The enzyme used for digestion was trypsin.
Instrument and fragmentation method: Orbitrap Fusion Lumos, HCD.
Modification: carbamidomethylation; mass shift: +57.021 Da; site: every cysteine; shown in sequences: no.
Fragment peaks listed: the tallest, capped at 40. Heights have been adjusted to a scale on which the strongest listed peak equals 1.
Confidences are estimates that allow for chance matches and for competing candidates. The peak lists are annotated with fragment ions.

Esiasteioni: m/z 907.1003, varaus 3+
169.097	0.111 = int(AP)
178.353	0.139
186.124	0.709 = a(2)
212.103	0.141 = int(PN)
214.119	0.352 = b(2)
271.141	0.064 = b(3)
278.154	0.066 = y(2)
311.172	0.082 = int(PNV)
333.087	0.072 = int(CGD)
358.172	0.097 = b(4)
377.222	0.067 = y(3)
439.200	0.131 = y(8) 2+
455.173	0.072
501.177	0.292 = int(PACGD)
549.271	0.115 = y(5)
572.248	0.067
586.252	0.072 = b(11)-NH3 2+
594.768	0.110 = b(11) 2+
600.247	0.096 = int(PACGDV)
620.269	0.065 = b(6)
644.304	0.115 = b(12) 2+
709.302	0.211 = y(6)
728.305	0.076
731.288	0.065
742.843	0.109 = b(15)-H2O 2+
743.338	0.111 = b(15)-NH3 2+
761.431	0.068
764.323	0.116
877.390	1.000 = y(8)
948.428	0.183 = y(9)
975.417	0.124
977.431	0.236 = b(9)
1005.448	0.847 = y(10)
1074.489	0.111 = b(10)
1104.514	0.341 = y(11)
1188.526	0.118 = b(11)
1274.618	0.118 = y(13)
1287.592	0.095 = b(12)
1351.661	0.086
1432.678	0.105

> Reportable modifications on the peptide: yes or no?
No, none to report.

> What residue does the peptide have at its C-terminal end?
Residue: lysine (K).

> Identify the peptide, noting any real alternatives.
NVGSFDKNDPNVGTGLVGAPACGDVMK (0.99)

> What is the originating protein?
Iron-sulfur cluster assembly protein 1 (ISU1, O49627), residues 42 to 68 (not unique: other genes encoding it, 1).

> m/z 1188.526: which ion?
That's b(11) at m/z 1188.526, in other words the first 11 residues (NVGSFDKNDPN), charge 1+.

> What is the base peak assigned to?
What appears at m/z 877.390 is y(8), namely the last 8 residues (PACGDVMK), charge 1+.